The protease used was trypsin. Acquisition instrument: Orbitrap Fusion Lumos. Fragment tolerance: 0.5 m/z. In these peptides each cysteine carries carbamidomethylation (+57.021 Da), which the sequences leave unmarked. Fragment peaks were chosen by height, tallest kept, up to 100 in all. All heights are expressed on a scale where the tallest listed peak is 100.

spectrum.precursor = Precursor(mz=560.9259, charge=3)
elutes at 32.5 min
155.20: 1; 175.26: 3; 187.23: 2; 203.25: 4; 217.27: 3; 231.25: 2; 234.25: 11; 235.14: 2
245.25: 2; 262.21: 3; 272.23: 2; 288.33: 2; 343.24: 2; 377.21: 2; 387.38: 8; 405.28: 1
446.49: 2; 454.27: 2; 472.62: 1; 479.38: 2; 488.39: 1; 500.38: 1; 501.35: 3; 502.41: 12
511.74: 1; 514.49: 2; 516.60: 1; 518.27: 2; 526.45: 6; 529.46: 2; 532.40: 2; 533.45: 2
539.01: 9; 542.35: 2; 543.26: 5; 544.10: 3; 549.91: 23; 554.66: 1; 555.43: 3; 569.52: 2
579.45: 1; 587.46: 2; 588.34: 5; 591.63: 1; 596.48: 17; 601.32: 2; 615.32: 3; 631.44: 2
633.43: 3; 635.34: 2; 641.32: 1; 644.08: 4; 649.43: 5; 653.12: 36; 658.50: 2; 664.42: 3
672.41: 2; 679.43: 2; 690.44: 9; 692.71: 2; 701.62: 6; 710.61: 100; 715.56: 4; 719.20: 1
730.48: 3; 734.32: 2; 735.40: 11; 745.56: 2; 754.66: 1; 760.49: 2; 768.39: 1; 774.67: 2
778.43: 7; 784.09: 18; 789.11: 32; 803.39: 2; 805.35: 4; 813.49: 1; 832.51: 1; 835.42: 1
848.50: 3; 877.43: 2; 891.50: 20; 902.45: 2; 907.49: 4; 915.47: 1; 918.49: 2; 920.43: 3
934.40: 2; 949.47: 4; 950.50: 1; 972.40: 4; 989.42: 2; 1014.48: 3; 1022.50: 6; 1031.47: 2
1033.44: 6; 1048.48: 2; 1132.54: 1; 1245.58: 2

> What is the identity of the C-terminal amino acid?
The residue is arginine (R).

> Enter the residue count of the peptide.
Length: 14 residues.

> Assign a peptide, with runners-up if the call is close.
NFDIDRDDGMDVLR (prob. 99%)

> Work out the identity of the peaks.
* 175.26 = y1
* 234.25 = a2
* 262.21 = b2
* 387.38 = y3
* 502.41 = y4
* 539.01 = y9++
* 588.34 = b5-NH3
* 596.48 = y10++
* 615.32 = y5-H2O
* 633.43 = y5
* 653.12 = y11++
* 690.44 = y6
* 710.61 = y12++
* 784.09 = y13++
* 805.35 = y7
* 920.43 = y8
* 1031.47 = b9-NH3

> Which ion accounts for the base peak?
The peak at m/z 710.61 is y12++: the last 12 residues (DIDRDDGMDVLR), charge 2+.

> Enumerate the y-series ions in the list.
y1, y3, y4, y5, y6, y7, y8, y9, y10, y11, y12 and y13.

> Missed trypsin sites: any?
1; cleavage was missed after R6.

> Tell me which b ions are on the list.
b2.